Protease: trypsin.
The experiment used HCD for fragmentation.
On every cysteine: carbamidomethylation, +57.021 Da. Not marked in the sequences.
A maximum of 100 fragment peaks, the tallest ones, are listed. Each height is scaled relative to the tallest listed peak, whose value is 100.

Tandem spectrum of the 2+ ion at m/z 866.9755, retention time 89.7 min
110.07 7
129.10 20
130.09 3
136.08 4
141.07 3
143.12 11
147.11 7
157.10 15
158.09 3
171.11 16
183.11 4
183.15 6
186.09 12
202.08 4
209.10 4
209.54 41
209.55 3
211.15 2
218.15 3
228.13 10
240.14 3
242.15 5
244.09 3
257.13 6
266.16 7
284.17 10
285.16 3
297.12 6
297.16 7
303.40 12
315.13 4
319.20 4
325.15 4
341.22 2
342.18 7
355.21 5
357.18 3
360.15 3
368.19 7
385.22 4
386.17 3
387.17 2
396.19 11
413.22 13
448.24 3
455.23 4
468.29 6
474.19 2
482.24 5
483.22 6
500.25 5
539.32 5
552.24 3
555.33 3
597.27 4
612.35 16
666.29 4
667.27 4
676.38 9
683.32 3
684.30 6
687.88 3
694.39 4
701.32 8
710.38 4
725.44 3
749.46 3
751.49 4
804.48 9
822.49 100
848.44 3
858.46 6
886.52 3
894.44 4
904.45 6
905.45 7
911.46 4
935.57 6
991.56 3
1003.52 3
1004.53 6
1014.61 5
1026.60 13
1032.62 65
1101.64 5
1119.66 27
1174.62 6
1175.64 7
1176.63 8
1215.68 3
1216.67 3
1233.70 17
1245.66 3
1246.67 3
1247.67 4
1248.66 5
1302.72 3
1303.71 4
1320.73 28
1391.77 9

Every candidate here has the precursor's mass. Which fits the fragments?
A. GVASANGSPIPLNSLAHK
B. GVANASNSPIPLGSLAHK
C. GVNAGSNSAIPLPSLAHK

Candidate B. Matches (b and y ions) = 9 for A, 21 for B and 8 for C.

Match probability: 99%
Ions assigned:
ion	m/z
y1	147.11
y2	284.17
y3	355.21
y4	468.29
y5	555.33
y6	612.35
y7	725.44
y8	822.49
y9	935.57
y10	1032.62
y11	1119.66
y12	1233.70
y13	1320.73
y14	1391.77
b2	157.10
b3	228.13
b4	342.18
b5	413.22
b6	500.25
b8	701.32
b10	911.46
y1-NH3	130.09
y2-H2O	266.16
y8-H2O	804.48
y10-H2O	1014.61
y11-H2O	1101.64
y12-H2O	1215.68
y12-NH3	1216.67
y13-H2O	1302.72
y13-NH3	1303.71
y14-NH3 2+	687.88
b4-NH3	325.15
b5-NH3	396.19
b6-H2O	482.24
b6-NH3	483.22
b7-NH3	597.27
b8-H2O	683.32
b8-NH3	684.30
b10-NH3	894.44
a2	129.10
a5	385.22
precursor-NH3 2+	858.46
internal-VA-CO	143.12
internal-AN-CO	158.09
internal-VA	171.11
internal-PI-CO	183.15
internal-AN	186.09
internal-SN	202.08
internal-AH	209.10
internal-PI	211.15
internal-ANA	257.13
internal-VAN	285.16
internal-ASNS	360.15
internal-SNSP	386.17
internal-NASN	387.17
internal-PLGSLA	539.32
Imm-H	110.07